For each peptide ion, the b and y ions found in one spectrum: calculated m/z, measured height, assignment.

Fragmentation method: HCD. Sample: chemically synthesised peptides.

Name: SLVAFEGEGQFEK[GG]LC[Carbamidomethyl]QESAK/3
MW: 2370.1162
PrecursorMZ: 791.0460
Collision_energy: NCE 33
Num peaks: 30
147.113 90 y1
201.123 999 b2
218.150 90 y2
300.192 430 b3
305.182 220 y3
371.229 120 b4
434.225 150 y4
518.297 10 b5
539.271 50 y8^2
562.283 140 y5
603.793 10 y9^2
647.340 10 b6
677.327 60 y10^2
722.314 539 y6
741.356 20 y11^2
769.867 100 y12^2
834.388 60 y13^2
835.398 490 y7
862.899 200 y14^2
927.420 100 y15^2
1000.955 120 y16^2
1036.473 100 y17^2
1077.536 280 y8
1086.007 30 y18^2
1206.578 260 y9
1353.647 300 y10
1481.705 30 y11
1538.727 130 y12
1724.791 50 y14
1853.833 10 y15

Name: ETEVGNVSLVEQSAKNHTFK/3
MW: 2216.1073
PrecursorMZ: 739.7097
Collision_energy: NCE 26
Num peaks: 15
231.098 62 b2
294.181 37 y2
360.140 86 b3
459.209 25 b4
595.302 12 y10^2
644.836 49 y11^2
701.378 49 y12^2
744.894 382 y13^2
794.428 160 y14^2
851.450 160 y15^2
879.960 999 y16^2
929.495 284 y17^2
932.495 25 y8
994.016 173 y18^2
1189.596 25 y10

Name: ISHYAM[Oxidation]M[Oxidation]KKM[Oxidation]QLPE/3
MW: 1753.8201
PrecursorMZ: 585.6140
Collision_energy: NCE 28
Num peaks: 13
148.060 10 y1
201.123 40 b2
245.113 999 y2
338.182 70 b3
358.197 30 y3
501.246 30 b4
572.283 20 b5
627.798 30 y10^2
699.322 80 b11^2
709.330 70 y11^2
755.864 330 b12^2
777.859 60 y12^2
821.375 40 y13^2

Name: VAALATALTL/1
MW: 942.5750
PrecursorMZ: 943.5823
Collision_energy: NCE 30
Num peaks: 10
132.102 35 y1
171.113 193 b2
233.150 210 y2
242.150 929 b3
355.234 596 b4
426.271 929 b5
527.319 999 b6
598.356 981 b7
711.440 228 b8
812.488 175 b9

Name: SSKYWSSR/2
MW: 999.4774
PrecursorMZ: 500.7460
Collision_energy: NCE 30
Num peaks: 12
175.071 50 b2
175.119 60 y1
262.151 30 y2
303.166 60 b3
349.183 170 y3
413.714 310 y6^2
457.230 120 y7^2
466.230 140 b4
535.262 649 y4
652.309 10 b5
698.326 999 y5
826.421 140 y6

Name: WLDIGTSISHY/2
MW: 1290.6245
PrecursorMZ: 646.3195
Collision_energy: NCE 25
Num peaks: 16
182.081 140 y1
300.171 340 b2
319.140 80 y2
406.172 90 y3
415.198 330 b3
519.256 40 y4
528.282 70 b4
555.783 30 b10^2
585.303 20 b5
606.288 90 y5
686.351 10 b6
707.336 120 y6
764.357 579 y7
877.441 250 y8
992.468 999 y9
1105.552 160 y10

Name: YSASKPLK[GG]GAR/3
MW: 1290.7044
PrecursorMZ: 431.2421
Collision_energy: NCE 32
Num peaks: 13
175.119 40 y1
251.103 60 b2
303.178 80 y3
378.230 160 y6^2
442.277 110 y7^2
485.793 70 y8^2
521.312 90 y9^2
545.315 80 y4
564.828 210 y10^2
658.399 60 y5
755.452 999 y6
883.547 30 y7
970.579 30 y8

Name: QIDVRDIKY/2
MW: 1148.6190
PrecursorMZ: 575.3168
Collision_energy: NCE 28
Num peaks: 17
182.081 303 y1
242.150 151 b2
310.176 424 y2
357.177 61 b3
397.232 151 y6^2
423.260 515 y3
454.745 61 y7^2
484.780 242 b8^2
511.287 30 y8^2
538.287 30 y4
694.388 91 y5
727.373 999 b6
793.457 242 y6
840.457 394 b7
908.484 969 y7
968.552 151 b8
1021.568 91 y8

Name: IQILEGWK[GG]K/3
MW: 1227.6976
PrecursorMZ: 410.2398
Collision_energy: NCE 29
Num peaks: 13
147.113 160 y1
242.150 999 b2
288.169 100 y3^2
316.679 10 y4^2
355.234 460 b3
389.251 420 y2
437.743 30 y6^2
468.318 90 b4
575.330 420 y3
632.351 450 y4
761.394 400 y5
874.478 250 y6
987.562 10 y7

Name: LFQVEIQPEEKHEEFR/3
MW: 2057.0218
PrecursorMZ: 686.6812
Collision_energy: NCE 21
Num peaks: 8
261.160 333 b2
389.218 444 b3
600.786 222 y9^2
664.815 111 y10^2
721.357 333 y11^2
785.878 777 y12^2
835.413 999 y13^2
899.442 999 y14^2

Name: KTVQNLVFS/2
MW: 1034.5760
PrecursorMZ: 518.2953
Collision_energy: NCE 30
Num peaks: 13
106.050 140 y1
230.150 10 b2
253.118 829 y2
286.164 70 b5^2
329.218 60 b3
342.706 130 b6^2
352.187 20 y3
392.240 40 b7^2
457.277 40 b4
571.320 290 b5
684.404 509 b6
783.472 999 b7
930.541 100 b8